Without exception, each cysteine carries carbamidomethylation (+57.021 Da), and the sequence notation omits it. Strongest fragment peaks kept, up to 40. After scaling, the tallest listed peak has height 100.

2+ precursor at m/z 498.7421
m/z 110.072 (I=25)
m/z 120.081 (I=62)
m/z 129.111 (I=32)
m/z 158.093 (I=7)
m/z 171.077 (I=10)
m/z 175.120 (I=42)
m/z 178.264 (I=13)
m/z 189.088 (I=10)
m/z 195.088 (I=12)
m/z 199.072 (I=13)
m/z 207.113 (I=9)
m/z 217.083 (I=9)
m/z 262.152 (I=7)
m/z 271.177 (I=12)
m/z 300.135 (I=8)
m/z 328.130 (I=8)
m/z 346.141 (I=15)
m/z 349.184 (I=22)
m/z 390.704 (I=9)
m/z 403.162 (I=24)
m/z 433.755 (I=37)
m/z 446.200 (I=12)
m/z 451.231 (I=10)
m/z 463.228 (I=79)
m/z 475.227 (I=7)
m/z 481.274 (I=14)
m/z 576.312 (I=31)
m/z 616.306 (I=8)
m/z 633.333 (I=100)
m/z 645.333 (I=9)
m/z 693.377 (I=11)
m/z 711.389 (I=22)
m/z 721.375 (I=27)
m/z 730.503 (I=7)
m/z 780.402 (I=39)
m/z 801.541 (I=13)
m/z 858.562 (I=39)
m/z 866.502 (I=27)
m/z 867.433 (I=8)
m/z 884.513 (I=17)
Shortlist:
1. ESFGLNSSR	0.99
Monoisotopic mass: 995.4672 Da; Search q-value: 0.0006; Species: Rhizobium etli; Residues whose order the peaks leave open: none
Marked peaks:
120.081 → immonium F
158.093 → y_1-NH3+
175.120 → y_1+
189.088 → a_2+
199.072 → b_2-H2O+
217.083 → b_2+
262.152 → y_2+
346.141 → b_3-H2O+
349.184 → y_3+
390.704 → y_7++
403.162 → b_4-H2O+
446.200 → y_4-NH3+
463.228 → y_4+
576.312 → y_5+
616.306 → y_6-NH3+
633.333 → y_6+
780.402 → y_7+
867.433 → y_8+

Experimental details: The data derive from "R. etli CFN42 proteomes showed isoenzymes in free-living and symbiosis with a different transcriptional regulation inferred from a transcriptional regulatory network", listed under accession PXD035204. Source species: Rhizobium etli CFN 42. Recorded for this sample: strain: CFN42; material: free-living cells; setting: free-living culture; time: 6 h growth; medium: minimal medium with ammonium chloride and succinate. Enzyme used for proteolysis: trypsin. Recorded with HCD fragmentation (instrument: LTQ).